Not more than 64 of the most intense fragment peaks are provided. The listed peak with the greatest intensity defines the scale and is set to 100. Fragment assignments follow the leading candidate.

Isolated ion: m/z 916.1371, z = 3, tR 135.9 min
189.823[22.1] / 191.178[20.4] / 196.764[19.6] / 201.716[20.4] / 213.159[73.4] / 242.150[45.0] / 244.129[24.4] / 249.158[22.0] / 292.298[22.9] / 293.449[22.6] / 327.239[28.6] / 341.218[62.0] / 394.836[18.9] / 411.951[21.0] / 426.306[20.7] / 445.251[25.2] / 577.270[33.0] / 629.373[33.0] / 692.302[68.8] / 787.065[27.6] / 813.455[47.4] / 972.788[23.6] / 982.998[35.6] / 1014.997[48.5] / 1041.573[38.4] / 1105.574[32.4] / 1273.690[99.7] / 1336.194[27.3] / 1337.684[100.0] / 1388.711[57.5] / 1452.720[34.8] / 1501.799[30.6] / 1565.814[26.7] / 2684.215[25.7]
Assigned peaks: y13 (1337.684), y13-CH4SO (1273.690), b2 (213.159), b4 (341.218), y14-CH4SO (1388.711), y20(2+) (1014.997), y9-CH4SO (813.455), int. LAG (242.150), y20-CH4SO(2+) (982.998), y14 (1452.720), int. PGDGHI (577.270), y7 (629.373), y15-CH4SO (1501.799), y15 (1565.814), y5 (445.251)
Candidate: VLAGLYTPGDGHIDPYSLTM(ox)ALAAGAR, probability 90%
Molecular formula: C122H192N32O38S
Error: +3.6 ppm
Bond coverage: 8 of 26
Source protein: Dimethylglycine dehydrogenase, mitochondrial (dmgdh, A0A8C4DC00)
Location: 186-212
Residues the ladder does not order: V1-L2, A3-G4, L5-T7, P8-H12, P15-M20, A21-L22, A23-R27

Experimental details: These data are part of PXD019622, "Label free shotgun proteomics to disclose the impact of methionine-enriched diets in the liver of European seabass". Biological source: Dicentrarchus labrax. The sample: material: liver; time: 85 days of feeding. Cleavage enzyme: trypsin. The peptides were measured on Q Exactive.